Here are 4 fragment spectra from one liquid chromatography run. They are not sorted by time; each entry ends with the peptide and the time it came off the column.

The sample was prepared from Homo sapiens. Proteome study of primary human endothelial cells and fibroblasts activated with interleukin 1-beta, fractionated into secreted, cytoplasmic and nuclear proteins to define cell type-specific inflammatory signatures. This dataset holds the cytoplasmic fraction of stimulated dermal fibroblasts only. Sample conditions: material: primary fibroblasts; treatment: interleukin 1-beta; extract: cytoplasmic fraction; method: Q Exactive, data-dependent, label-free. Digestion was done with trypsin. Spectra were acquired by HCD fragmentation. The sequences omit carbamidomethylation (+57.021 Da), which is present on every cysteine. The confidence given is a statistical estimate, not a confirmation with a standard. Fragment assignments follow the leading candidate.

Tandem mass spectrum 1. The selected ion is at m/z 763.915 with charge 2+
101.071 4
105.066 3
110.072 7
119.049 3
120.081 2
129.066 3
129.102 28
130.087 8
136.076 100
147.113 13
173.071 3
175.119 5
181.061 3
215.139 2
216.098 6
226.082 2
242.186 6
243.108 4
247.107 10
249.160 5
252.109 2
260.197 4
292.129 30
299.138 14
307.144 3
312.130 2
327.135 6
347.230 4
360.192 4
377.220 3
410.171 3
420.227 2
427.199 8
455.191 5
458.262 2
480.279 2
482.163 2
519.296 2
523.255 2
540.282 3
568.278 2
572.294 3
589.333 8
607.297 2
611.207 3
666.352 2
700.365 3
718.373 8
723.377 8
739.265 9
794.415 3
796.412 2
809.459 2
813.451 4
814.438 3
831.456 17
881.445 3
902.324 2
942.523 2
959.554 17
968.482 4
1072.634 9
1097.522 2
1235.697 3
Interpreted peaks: a2 (101.07); b2 (129.07); y1-18 (129.10); y1-17 (130.09); immonium Y (136.08); y1 (147.11); internal-QS (216.10); y2-18 (242.19); internal-NQ (243.11); y2 (260.20); b3 (292.13); internal-YY-28 (299.14); internal-YY (327.14); y3 (347.23); a4 (427.20); b4 (455.19); y4-17 (458.26); y8(2+) (480.28); a5 (540.28); b5 (568.28); y5 (589.33); y6-18 (700.37); y6 (718.37); b7 (809.46); y7-18 (813.45); y7-17 (814.44); y7 (831.46); y8-17 (942.52); y8 (959.55); y9 (1072.63); y10 (1235.70)
Proposed peptide: GAYYLKLENQSLK
Certainty: almost certain
Other contenders: nothing close
Eluted at 65.3 min

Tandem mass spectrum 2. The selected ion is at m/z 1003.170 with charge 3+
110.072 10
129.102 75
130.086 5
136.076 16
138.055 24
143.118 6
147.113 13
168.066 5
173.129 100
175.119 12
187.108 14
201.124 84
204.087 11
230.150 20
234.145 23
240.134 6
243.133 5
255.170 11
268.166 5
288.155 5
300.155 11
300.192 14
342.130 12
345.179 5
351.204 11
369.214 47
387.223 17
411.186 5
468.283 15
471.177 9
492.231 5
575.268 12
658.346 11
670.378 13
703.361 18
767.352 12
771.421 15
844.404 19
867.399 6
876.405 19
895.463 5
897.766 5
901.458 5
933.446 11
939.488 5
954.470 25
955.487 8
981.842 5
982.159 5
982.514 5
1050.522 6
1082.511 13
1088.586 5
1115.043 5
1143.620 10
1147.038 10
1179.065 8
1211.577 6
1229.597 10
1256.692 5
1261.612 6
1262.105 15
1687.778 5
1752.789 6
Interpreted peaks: y1-18 (129.10); y1-17 (130.09); y1 (147.11); a2 (173.13); internal-VS (187.11); b2 (201.12); internal-TK (230.15); y2 (234.15); internal-LE (243.13); internal-SVT (288.16); internal-EGL (300.16); b3 (300.19); internal-PED (342.13); y3-18 (345.18); b4-18 (369.21); b4 (387.22); b5-18 (468.28); y4 (492.23); y5-64 (575.27); y6-64 (703.36); y6 (767.35); y14-64(2+) (844.40); y14-18(2+) (867.40); y14(2+) (876.41); y7 (895.46); p-64(3+) (981.84); y18-64(2+) (1050.52); y18(2+) (1082.51); y19-64(2+) (1115.04); b11 (1143.62); y19(2+) (1147.04); b12 (1256.69); y21(2+) (1261.61); y21(2+) isotope (1262.11)
Proposed peptide: SLVSVTKEGLELPEDEEEKKKM[+15.9949]EESK
Certainty: almost certain
Other contenders: nothing close
Eluted at 61.1 min

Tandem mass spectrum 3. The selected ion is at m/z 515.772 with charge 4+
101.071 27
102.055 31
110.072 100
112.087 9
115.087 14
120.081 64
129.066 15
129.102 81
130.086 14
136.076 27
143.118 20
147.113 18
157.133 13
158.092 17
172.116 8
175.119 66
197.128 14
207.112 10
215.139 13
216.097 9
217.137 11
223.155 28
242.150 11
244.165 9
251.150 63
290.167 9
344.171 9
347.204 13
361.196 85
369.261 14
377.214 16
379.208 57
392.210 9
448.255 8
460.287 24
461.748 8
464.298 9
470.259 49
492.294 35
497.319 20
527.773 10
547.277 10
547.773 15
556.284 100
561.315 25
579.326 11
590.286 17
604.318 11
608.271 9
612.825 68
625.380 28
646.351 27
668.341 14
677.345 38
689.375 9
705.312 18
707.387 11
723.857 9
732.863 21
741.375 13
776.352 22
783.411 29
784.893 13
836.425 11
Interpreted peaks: immonium Q (101.07); immonium E (102.06); immonium H (110.07); immonium R-17 (112.09); y1-17 (158.09); y1 (175.12); internal-LT-18 (197.13); internal-LT (215.14); internal-SQ (216.10); a2 (223.16); internal-LQ (242.15); b2 (251.15); b5(2+) (290.17); y3 (347.20); b3-18 (361.20); b3 (379.21); y7(2+) (392.21); y4 (460.29); y8-17(2+) (461.75); a4 (464.30); y8(2+) (470.26); b4 (492.29); y9(2+) (527.77); y10-18(2+) (547.28); y10-17(2+) (547.77); y10(2+) (556.28); b5-18 (561.32); b5 (579.33); y11-17(2+) (604.32); y11(2+) (612.83); y6 (646.35); y12-18(2+) (668.34); y12(2+) (677.35); b6-18 (689.38); b6 (707.39); y13-17(2+) (732.86); y13(2+) (741.38); y7 (783.41); y14(2+) (784.89); b7 (836.43)
Proposed peptide: HLQISQEIGDRHGELTAR
Certainty: almost certain
Other contenders: nothing close
Eluted at 28.3 min

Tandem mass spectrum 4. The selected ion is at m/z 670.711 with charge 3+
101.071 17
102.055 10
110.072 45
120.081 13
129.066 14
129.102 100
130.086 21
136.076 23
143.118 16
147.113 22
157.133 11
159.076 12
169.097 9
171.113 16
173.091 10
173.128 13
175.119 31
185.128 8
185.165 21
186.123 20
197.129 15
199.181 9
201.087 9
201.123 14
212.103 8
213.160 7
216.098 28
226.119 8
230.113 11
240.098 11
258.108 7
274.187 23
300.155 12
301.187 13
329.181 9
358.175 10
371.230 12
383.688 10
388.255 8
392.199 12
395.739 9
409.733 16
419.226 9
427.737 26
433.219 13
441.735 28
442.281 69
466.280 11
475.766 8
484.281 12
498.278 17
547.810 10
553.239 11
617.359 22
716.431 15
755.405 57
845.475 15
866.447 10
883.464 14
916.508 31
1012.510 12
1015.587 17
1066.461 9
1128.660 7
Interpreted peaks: immonium Q (101.07); immonium E (102.06); immonium H (110.07); b2(2+) (129.10); y1-17 (130.09); y1 (147.11); internal-VAE (300.16); internal-VTQ (329.18); internal-TQQ (358.18); y3-17 (371.23); b6-17(2+) (383.69); y3 (388.26); b6(2+) (392.20); b7-17(2+) (433.22); b7(2+) (441.74); b8(2+) (498.28); b9(2+) (547.81); y5 (617.36); y6 (716.43); y7 (845.48); y8 (916.51); y9 (1015.59); y10 (1128.66)
Proposed peptide: KKM[+15.9949]QHNVLVAEVTQQLK
Certainty: almost certain
Other contenders: nothing close
Eluted at 34.2 min